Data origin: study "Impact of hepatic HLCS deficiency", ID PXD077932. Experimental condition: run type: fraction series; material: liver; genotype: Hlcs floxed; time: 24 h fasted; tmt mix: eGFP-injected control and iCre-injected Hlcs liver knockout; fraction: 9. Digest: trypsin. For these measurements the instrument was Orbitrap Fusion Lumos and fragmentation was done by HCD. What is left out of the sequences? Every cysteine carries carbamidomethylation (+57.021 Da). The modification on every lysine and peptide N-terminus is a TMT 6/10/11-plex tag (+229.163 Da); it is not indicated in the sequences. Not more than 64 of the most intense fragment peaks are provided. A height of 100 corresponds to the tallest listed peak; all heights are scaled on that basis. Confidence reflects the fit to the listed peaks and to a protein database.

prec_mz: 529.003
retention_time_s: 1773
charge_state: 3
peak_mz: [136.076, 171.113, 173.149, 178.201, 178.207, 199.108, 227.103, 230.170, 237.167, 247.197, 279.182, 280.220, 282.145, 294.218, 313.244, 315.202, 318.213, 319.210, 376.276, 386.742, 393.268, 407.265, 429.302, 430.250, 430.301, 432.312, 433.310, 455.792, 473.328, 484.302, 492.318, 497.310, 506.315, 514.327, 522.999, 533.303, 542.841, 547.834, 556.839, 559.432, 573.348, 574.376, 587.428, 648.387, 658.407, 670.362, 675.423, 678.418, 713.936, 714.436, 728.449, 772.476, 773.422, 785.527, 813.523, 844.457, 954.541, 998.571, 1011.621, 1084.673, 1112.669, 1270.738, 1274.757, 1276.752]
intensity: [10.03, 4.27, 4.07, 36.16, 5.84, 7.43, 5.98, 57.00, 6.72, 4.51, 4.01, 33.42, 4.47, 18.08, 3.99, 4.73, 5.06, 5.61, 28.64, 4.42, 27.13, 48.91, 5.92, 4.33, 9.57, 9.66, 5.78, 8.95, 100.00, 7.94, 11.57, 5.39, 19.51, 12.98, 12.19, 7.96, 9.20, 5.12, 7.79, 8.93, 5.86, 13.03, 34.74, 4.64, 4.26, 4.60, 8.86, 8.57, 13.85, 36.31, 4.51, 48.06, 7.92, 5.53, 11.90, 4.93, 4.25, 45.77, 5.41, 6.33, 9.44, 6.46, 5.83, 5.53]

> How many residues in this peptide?
The peptide has 8 residues.

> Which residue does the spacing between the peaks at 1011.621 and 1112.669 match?
The peaks are 101.048 apart, matching threonine (T) with residue mass 101.048.

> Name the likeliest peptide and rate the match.
KPEPTTPK 99%

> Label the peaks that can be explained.
171.11 int(PT-CO); 199.11 int(PT); 227.10 int(PE); 230.17 tag ion; 237.17 y(2)^2; 279.18 y(3)-NH3^2; 294.22 b(1)^2; 376.28 y(1); 386.74 y(5)^2; 407.27 b(3)^2; 455.79 b(4)^2; 473.33 y(2); 497.31 b(5)-H2O^2; 506.32 b(5)^2; 523.00 p-H2O^3; 547.83 b(6)-H2O^2; 556.84 b(6)^2; 559.43 a(1); 574.38 y(3); 587.43 b(1); 675.42 y(4); 772.48 y(5); 785.53 a(3); 813.52 b(3); 998.57 y(7); 1011.62 b(5); 1084.67 a(6); 1112.67 b(6)

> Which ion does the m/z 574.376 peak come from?
mz=574.376; ion=y(3); description=the last 3 residues (TPK), charge 1+

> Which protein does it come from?
Proteoglycan 4 (Prg4, Q9JM99), residues 412 to 419.